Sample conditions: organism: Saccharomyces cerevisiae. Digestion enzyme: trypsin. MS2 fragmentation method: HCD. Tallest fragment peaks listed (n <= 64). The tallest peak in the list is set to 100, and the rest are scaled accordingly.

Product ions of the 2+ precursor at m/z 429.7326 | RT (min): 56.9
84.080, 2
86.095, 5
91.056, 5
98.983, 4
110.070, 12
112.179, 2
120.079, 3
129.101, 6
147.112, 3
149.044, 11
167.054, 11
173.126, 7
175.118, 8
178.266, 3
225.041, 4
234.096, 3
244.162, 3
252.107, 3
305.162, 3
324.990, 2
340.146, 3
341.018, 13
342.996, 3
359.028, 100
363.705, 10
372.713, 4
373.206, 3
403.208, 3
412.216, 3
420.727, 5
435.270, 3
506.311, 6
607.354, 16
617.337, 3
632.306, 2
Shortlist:
#1 GGHTAIFR - 99%
Modified residues: none
Molecular formula: C38H59N13O10
Precursor mass error: -0.2 ppm
Intensity explained: 29%
Cleavages seen: 5 of 7
Residues whose order the peaks leave open: I6-F7
Labelled peaks: 86.095: immonium L/I, 110.070: immonium H, 120.079: immonium F, 175.118: y(1), 234.096: b(3)-H2O, 252.107: b(3), 305.162: y(2)-NH3, 363.705: y(6)-H2O 2+, 372.713: y(6) 2+, 420.727: p-H2O 2+, 435.270: y(3), 506.311: y(4), 607.354: y(5)